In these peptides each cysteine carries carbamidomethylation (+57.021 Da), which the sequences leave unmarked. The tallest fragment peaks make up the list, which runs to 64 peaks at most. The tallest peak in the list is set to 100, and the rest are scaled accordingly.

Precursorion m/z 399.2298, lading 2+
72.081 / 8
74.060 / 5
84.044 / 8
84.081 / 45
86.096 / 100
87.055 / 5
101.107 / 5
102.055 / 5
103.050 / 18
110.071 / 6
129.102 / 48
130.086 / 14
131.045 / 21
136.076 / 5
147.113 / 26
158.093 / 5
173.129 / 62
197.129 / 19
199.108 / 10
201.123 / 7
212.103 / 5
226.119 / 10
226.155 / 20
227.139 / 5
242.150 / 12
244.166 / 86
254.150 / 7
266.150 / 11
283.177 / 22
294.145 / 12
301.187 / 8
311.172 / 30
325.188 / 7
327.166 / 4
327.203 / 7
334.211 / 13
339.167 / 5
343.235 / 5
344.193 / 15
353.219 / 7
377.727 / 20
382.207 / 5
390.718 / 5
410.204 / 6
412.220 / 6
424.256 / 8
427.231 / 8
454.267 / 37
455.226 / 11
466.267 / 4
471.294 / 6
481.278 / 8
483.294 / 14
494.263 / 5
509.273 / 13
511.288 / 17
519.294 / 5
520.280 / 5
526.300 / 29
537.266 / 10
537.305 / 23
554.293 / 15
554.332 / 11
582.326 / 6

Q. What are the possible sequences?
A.
1) N[Deamidated]KNPVPK, very likely
2) NKN[Deamidated]PVPK, long shot

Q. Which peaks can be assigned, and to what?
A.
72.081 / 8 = imm V
74.060 / 5 = none
84.044 / 8 = none
84.081 / 45 = imm K-NH3
86.096 / 100 = none
87.055 / 5 = imm N
101.107 / 5 = imm K
102.055 / 5 = none
103.050 / 18 = none
110.071 / 6 = none
129.102 / 48 = y1-H2O
130.086 / 14 = y1-NH3
131.045 / 21 = none
136.076 / 5 = none
147.113 / 26 = y1
158.093 / 5 = none
173.129 / 62 = none
197.129 / 19 = none
199.108 / 10 = none
201.123 / 7 = none
212.103 / 5 = none
226.119 / 10 = b2-H2O
226.155 / 20 = y2-H2O
227.139 / 5 = y2-NH3
242.150 / 12 = none
244.166 / 86 = y2
254.150 / 7 = none
266.150 / 11 = none
283.177 / 22 = none
294.145 / 12 = none
301.187 / 8 = none
311.172 / 30 = internal-NPV
325.188 / 7 = none
327.166 / 4 = none
327.203 / 7 = none
334.211 / 13 = none
339.167 / 5 = none
343.235 / 5 = y3
344.193 / 15 = none
353.219 / 7 = none
377.727 / 20 = none
382.207 / 5 = none
390.718 / 5 = p-NH3 2+
410.204 / 6 = none
412.220 / 6 = none
424.256 / 8 = none
427.231 / 8 = a4
454.267 / 37 = none
455.226 / 11 = b4
466.267 / 4 = none
471.294 / 6 = none
481.278 / 8 = none
483.294 / 14 = none
494.263 / 5 = none
509.273 / 13 = none
511.288 / 17 = none
519.294 / 5 = none
520.280 / 5 = none
526.300 / 29 = a5
537.266 / 10 = b5-NH3
537.305 / 23 = y5-NH3
554.293 / 15 = b5
554.332 / 11 = y5
582.326 / 6 = none

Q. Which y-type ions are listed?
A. y1, y2, y3 and y5.

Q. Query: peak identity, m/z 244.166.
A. m/z 244.166 = y2; the last 2 residues (PK), charge 1+.